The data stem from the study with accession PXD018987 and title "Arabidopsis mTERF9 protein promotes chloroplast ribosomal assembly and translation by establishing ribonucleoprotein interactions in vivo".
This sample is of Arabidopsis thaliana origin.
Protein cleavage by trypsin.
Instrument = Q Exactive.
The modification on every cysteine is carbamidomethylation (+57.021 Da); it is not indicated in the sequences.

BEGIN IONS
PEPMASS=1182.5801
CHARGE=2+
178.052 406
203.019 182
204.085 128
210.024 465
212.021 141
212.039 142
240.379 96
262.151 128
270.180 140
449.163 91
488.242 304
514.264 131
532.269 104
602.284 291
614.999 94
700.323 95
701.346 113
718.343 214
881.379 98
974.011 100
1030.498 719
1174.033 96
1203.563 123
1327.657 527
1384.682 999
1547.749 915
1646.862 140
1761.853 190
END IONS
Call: VGIFDADVYGPSLPTMVNPESR (very strong, 99%)
PTMs: none
Theoretical neutral mass: 2363.1467 Da
Precursor error: -0.5 ppm
Matched intensity: 71%
Fragment ions: 1384.682 is y(13); 1547.749 is y(14); 1030.498 is y(9); 1327.657 is y(12); 488.242 is y(4); 602.284 is y(5); 718.343 is b(7); 1761.853 is y(16); 270.180 is b(3); 514.264 is b(5)-H2O; 262.151 is y(2); 1203.563 is b(12)-H2O; 701.346 is y(6); 532.269 is b(5); 700.323 is b(7)-H2O; 449.163 is int. FDAD